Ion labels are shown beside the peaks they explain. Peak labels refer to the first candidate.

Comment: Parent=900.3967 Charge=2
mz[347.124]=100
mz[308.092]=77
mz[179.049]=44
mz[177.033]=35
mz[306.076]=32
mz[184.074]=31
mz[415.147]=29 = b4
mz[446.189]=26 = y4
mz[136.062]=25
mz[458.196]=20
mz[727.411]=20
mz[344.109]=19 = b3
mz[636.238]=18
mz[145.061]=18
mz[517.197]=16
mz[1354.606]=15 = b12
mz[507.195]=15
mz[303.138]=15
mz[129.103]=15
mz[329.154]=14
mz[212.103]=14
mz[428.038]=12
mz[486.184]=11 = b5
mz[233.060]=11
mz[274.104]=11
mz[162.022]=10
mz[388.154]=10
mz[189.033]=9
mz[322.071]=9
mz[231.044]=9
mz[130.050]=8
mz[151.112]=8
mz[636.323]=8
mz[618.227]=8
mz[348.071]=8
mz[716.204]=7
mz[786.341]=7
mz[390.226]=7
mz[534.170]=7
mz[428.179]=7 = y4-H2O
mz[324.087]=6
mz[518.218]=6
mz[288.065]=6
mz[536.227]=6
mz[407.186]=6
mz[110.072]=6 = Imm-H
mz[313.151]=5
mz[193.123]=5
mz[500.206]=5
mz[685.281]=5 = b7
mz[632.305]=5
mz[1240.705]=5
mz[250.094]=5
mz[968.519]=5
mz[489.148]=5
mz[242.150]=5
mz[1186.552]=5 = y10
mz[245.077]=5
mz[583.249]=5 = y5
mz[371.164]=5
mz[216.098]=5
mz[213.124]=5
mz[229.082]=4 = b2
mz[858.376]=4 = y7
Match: (+42.01)-GEDAAQAEKFQHPNTD [firm, 99%]
Modifications: acetylation on the N-terminus | Calculated monoisotopic mass: 1798.7758 Da | Error: +1.7 ppm | Share of listed intensity explained: 15% | Cleavages seen: 9 of 15 | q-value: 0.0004 | From protein: Caveolae-associated protein 2 (Cavin2, Q63918) | Species: Mus musculus | Neutral mass: 1798.779 Da | Residues whose order the peaks leave open: G1-E2, E8-K9, F10-Q11, P13-D16

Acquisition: Sampled organism(s): Mus musculus. Measurement was carried out with no protease digestion. Fragmentation method: HCD.